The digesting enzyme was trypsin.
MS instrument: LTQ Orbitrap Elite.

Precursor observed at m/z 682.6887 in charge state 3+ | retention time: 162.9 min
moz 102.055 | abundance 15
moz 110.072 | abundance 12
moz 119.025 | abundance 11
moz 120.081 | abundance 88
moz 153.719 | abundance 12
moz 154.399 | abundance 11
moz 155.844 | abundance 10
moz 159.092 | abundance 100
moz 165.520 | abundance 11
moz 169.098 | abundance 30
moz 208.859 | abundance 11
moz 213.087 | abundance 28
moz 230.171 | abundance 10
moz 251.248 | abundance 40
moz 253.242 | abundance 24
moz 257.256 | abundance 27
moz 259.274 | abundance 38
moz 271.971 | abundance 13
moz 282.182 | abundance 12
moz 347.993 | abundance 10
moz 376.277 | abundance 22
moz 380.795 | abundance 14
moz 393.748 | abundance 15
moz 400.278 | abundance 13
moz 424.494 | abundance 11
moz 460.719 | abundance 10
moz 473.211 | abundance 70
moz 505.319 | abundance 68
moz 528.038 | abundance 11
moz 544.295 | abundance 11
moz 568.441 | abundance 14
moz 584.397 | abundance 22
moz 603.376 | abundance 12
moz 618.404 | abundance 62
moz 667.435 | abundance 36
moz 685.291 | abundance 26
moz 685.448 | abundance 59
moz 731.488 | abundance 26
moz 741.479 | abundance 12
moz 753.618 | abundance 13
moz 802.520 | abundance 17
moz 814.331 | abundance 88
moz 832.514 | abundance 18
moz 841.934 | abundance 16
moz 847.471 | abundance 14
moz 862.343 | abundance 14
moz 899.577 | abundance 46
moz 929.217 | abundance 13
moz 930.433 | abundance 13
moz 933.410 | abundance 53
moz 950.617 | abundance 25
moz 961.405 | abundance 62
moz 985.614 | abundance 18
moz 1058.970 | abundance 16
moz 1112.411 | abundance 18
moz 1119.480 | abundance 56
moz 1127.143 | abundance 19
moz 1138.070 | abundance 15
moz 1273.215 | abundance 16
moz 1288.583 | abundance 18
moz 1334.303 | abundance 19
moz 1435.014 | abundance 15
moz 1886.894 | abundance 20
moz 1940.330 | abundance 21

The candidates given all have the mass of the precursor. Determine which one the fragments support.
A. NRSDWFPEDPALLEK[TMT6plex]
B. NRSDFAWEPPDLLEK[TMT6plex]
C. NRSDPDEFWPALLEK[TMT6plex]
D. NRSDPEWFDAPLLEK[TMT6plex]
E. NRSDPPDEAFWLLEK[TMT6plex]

Option C. Compare the matched b and y ions: 7 for A, 5 for B, 10 for C, 6 for D and 5 for E.

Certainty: 99%
Peak identities: 102.06 -> immonium E, 120.08 -> immonium F, 159.09 -> immonium W, 169.10 -> int PA, 213.09 -> int DP, 230.17 -> whole tag, 282.18 -> int PAL, 376.28 -> y1, 473.21 -> b4, 505.32 -> y2, 618.40 -> y3, 685.29 -> b6, 731.49 -> y4, 802.52 -> y5, 814.33 -> b7, 899.58 -> y6, 933.41 -> a8, 961.41 -> b8